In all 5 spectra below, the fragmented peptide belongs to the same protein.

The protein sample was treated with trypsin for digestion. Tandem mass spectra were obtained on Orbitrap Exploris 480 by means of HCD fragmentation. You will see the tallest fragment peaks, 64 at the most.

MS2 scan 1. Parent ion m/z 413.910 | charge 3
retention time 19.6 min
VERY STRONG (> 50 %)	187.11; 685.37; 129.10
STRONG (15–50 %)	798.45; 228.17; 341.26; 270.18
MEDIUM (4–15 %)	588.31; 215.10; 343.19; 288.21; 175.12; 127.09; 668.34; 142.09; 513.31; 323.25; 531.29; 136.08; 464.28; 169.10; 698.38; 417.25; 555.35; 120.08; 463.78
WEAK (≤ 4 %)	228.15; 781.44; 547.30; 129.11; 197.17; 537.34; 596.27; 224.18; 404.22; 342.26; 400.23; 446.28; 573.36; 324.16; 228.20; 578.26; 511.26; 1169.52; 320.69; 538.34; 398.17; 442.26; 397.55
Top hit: DVVKLPGNEIR - 99%
Ions assigned: imm. R at 129.11 | y1 at 175.12 | a2 at 187.11 | b2 at 215.10 | internal VK at 228.17 | y2 at 288.21 | internal VKL at 341.26 | y6++ at 343.19 | internal PGNE at 398.17 | y3 at 417.25 | b4 at 442.26 | y8++ at 463.78 | y9++ at 513.31 | y4 at 531.29 | b5-H2O at 537.34 | b5 at 555.35 | y5 at 588.31 | y6-NH3 at 668.34 | y6 at 685.37 | y7 at 798.45

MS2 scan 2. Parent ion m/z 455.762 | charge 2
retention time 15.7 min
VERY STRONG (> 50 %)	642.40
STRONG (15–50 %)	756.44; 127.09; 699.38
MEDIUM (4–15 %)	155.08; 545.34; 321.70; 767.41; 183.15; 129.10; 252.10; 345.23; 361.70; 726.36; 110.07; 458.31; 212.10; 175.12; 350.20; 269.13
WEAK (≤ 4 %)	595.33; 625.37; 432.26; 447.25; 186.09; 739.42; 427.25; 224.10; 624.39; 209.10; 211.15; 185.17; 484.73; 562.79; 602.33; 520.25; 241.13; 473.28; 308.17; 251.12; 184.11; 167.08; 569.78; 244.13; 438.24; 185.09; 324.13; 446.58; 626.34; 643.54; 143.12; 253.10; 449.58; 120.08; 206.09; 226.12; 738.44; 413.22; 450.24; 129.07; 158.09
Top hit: GPNPSLGLR - 99%
Ions assigned: a2 at 127.09 | b2 at 155.08 | y1-NH3 at 158.09 | internal PS-H2O at 167.08 | y1 at 175.12 | internal PN-CO at 184.11 | internal PS at 185.09 | internal PN at 212.10 | a3 at 241.13 | b3-H2O at 251.12 | b3-NH3 at 252.10 | b3 at 269.13 | y6++ at 321.70 | y3 at 345.23 | y8++ at 427.25 | precursor-NH3++ at 447.25 | y4 at 458.31 | y5 at 545.34 | y6-H2O at 624.39 | y6-NH3 at 625.37 | y6 at 642.40 | y7-H2O at 738.44 | y7-NH3 at 739.42 | y7 at 756.44

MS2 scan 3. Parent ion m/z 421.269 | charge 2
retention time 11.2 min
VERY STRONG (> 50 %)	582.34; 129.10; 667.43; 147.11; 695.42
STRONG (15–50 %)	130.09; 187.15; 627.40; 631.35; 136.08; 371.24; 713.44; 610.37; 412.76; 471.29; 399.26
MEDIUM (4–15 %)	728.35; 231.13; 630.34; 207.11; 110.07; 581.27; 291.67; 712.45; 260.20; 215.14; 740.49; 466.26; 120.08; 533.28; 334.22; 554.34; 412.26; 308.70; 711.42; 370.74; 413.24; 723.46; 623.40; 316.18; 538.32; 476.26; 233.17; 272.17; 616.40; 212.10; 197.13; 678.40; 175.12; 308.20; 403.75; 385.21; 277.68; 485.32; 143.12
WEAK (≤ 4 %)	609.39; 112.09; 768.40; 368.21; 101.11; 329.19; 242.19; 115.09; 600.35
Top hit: TLRPNLK - 99%
Ions assigned: imm. K at 101.11 | imm. R-NH3 at 112.09 | y1-H2O at 129.10 | y1-NH3 at 130.09 | y1 at 147.11 | a2 at 187.15 | b2-H2O at 197.13 | internal PN at 212.10 | b2 at 215.14 | y2-H2O at 242.19 | y2 at 260.20 | b5++ at 291.67 | internal RPN at 368.21 | y6++ at 370.74 | b3 at 371.24 | precursor-H2O++ at 412.26 | precursor-NH3++ at 412.76 | y4 at 471.29 | a5 at 554.34 | b5 at 582.34 | y5-NH3 at 610.37 | y5 at 627.40 | a6 at 667.43 | b6-NH3 at 678.40 | b6 at 695.42 | y6-NH3 at 723.46 | y6 at 740.49
Likely co-fragmented peptide: AYEKHPGFGPR/3 at m/z 420.22, with y1 at 175.12 | y2 at 272.17 | y3 at 329.19 | y4 at 476.26 | y5 at 533.28 | y6 at 630.34

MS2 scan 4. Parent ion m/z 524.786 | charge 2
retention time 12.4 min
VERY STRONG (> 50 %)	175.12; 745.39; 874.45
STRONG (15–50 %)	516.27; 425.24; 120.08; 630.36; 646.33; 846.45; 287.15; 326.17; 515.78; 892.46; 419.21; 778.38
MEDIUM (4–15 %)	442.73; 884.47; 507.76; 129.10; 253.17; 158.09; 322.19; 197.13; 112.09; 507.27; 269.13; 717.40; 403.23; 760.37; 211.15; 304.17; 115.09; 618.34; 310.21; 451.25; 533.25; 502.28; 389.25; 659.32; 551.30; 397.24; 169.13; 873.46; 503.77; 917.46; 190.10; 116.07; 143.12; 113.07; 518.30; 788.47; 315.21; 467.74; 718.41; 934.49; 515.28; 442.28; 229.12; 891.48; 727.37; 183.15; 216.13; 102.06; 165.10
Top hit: FRDNLVER - 99%
Ions assigned: imm. E at 102.06 | imm. R-NH3 at 112.09 | imm. F at 120.08 | y1-NH3 at 158.09 | y1 at 175.12 | internal VE at 229.12 | b2-NH3 at 287.15 | y3 at 403.23 | b3 at 419.21 | y7-NH3++ at 442.73 | y7++ at 451.25 | precursor-H2O++ at 515.78 | precursor-NH3++ at 516.27 | b4 at 533.25 | a5 at 618.34 | y5 at 630.36 | b5 at 646.33 | y6-H2O at 727.37 | b6 at 745.39 | a7 at 846.45 | b7 at 874.45 | y7-NH3 at 884.47

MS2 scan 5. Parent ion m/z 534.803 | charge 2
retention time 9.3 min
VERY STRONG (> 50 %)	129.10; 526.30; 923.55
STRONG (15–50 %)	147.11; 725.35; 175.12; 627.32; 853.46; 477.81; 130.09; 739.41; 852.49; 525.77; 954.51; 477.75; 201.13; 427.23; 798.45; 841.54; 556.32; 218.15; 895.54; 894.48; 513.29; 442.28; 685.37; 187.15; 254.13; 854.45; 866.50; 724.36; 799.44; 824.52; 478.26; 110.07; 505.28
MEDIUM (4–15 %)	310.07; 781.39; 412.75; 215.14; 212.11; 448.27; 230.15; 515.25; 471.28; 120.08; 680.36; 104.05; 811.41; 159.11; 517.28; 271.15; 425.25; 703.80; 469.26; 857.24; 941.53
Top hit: NRIENPGLR - 99%
Ions assigned: y1 at 175.12 | b2-NH3 at 254.13 | b2 at 271.15 | y4-NH3 at 425.25 | y4 at 442.28 | y8-NH3++ at 469.26 | b4 at 513.29 | y5 at 556.32 | b5 at 627.32 | y6 at 685.37 | b6 at 724.36 | b7 at 781.39 | y7 at 798.45 | b8 at 894.48

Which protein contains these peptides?
FAD-binding oxidoreductase (C3Y92_05360, A0A4P6HLB4, Solidesulfovibrio carbinolicus).

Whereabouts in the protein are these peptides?
FRDNLVER (99-106), DVVKLPGNEIR (306-316), NRIENPGLR (870-878), GPNPSLGLR (879-887), TLRPNLK (1011-1017).

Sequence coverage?
They account for 44 of the protein's 1174 residues (4%).